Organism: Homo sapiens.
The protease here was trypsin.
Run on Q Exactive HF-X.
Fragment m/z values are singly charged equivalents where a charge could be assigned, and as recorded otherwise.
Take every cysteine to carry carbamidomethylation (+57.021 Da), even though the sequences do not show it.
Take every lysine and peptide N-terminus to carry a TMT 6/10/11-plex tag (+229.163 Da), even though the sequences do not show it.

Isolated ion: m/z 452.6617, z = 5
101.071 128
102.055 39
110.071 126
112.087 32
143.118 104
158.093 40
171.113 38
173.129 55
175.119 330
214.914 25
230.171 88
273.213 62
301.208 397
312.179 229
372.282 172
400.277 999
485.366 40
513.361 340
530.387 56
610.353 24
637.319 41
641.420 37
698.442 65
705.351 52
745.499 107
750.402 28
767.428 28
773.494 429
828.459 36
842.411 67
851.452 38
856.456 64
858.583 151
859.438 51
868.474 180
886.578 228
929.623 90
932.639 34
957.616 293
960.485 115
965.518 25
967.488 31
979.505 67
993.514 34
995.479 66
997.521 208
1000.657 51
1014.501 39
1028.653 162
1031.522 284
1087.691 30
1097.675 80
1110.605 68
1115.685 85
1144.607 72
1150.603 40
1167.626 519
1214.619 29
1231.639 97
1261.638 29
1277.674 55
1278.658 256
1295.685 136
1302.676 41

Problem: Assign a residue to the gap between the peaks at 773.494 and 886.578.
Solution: A residue mass of 113.084, that of leucine or isoleucine (L/I), matches the observed gap of 113.084.

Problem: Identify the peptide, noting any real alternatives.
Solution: KGEIAASIATHMRPYR, secure, 99%

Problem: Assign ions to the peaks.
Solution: 102.055 = immonium E, 110.071 = immonium H, 112.087 = immonium R-NH3, 158.093 = y1-NH3, 175.119 = y1, 230.171 = cleaved tag, 705.351 = y5-NH3, 745.499 = a3, 773.494 = b3, 842.411 = y6-NH3, 858.583 = a4, 859.438 = y6, 886.578 = b4, 929.623 = a5, 957.616 = b5, 960.485 = y7, 1000.657 = a6, 1014.501 = y8-NH3, 1028.653 = b6, 1031.522 = y8, 1087.691 = a7, 1097.675 = b7-H2O, 1115.685 = b7, 1144.607 = y9, 1214.619 = y10-NH3, 1231.639 = y10, 1302.676 = y11